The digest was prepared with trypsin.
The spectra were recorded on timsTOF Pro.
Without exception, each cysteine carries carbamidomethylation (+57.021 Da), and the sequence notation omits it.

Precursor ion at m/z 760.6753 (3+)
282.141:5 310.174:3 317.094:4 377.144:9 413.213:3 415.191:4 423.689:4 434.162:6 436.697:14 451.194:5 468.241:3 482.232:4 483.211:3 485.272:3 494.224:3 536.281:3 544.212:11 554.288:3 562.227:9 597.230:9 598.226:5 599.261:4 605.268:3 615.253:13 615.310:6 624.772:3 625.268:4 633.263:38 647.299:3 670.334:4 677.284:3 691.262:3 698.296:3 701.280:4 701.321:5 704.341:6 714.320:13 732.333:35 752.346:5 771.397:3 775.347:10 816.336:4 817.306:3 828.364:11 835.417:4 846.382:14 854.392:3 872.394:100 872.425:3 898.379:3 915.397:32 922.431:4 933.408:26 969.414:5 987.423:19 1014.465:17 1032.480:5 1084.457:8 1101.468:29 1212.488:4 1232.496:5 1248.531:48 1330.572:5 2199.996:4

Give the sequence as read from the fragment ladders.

Precursor at m/z 760.6753 and 3+, hence neutral mass 2279.004 Da.

Start at 19.018 (water plus a proton) and follow the y series from the C-terminus:
y2 310.174: +291.156 = tentatively K + Y, order unknown
y4 468.241: +158.067 = tentatively A + S, or G + T, order unknown
y5 615.310: +147.069 = F
y6 775.347: +160.037 = C(+57.02)
y7 872.394: +97.047 = P
y8 987.423: +115.029 = D
y9 1101.468: +114.045 = N
y10 1248.531: +147.063 = F
How far from the last y ion to MH+? 1031.48 = a stretch that the mass alone does not identify

From the N-terminus, the b series, with one proton (1.007) as its origin:
b ion 434.162: +433.155 = a stretch that the mass alone does not identify
b ion 562.227: +128.065 = Q
b ion 633.263: +71.036 = A
b ion 732.333: +99.070 = V
b ion 846.382: +114.049 = N
b ion 933.408: +87.026 = S
b ion 1032.480: +99.072 = V

Combined: <433.155>QAVNSVFNDPCF<158.067><291.156>. These steps give only the mass of each gap.

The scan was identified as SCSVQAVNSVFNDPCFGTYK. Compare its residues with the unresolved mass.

- SC(cam)SV: calculated 433.163, observed 433.155
- GT: calculated 158.069, observed 158.067
- YK: calculated 291.158, observed 291.156
Calculated mass 2278.999 Da; observed 2279.004 Da.

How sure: high
Peak identities:
mz,ion
310.174,y2 +YK
468.241,y4 +GT
615.310,y5 +F
775.347,y6 +C
872.394,y7 +P
436.697,y7^2+
987.423,y8 +D
494.224,y8^2+
1101.468,y9 +N
1248.531,y10 +F
624.772,y10^2+
434.162,b4
562.227,b5 +Q
633.263,b6 +A
732.333,b7 +V
846.382,b8 +N
933.408,b9 +S
1032.480,b10 +V
854.392,y7-18
969.414,y8-18
1084.457,y9-17
1330.572,y11-17
317.094,b3-18
544.212,b5-18
615.253,b6-18
714.320,b7-18
828.364,b8-18
915.397,b9-18
1014.465,b10-18
605.268,a6
704.341,a7
377.144,internal FND
413.213,internal QAVN
625.268,y10^2+ iso1